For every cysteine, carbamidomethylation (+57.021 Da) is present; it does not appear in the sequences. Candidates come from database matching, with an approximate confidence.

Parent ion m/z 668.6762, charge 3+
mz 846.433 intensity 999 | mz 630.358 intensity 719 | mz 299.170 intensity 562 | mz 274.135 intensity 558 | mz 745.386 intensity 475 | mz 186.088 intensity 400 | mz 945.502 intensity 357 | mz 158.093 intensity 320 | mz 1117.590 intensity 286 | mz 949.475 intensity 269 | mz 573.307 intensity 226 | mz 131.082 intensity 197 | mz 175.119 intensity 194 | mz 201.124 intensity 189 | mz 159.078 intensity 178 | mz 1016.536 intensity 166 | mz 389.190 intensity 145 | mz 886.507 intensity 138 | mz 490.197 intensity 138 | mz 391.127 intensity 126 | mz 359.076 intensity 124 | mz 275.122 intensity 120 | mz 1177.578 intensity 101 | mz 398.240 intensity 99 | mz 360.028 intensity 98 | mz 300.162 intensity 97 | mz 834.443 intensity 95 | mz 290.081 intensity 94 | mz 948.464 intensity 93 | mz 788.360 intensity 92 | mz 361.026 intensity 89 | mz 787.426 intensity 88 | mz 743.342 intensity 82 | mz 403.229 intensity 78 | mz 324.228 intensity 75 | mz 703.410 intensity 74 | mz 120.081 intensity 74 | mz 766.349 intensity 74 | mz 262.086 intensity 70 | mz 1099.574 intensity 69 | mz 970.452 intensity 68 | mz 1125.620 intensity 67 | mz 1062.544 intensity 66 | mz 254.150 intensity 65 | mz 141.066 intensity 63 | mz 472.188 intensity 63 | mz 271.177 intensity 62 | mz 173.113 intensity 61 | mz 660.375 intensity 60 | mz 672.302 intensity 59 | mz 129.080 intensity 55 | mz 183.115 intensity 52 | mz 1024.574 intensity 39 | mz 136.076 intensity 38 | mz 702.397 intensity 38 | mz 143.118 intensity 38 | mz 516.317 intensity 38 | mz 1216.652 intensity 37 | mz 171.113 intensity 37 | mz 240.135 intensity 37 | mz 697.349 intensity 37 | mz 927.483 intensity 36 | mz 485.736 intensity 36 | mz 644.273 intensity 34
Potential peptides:
* NAIVTCEVTAVTDGGLEVR, confident
Modifications: only the fixed ones | Calculated mass: 2002.9994 Da | Error: +3.7 ppm | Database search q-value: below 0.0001 | Neutral mass: 2003.007 Da | Residues whose order the peaks leave open: N1-A2, T5-E7, E17-V18
Annotated peaks:
y8	846.433
y6	630.358
b3	299.170
y7	745.386
b2	186.088
y9	945.502
a2	158.093
y11	1117.590
y1	175.119
int(VT)	201.124
y10	1016.536
int(VTCE)	490.197
int(TCE)	391.127
b4	398.240
int(CE)	290.081
b7	788.360
y3	403.229
int(TC)	262.086
y11-H2O	1099.574
a3	271.177
int(VT-H2O)	183.115
int(AV-CO)	143.118
y4	516.317
y12	1216.652
int(AV)	171.113
y9-H2O	927.483

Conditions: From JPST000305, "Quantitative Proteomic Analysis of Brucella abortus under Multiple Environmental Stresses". The sample was prepared from Brucella abortus. The sample: strain: 104-M; material: cells. Proteolysis: trypsin. Measured on Q Exactive.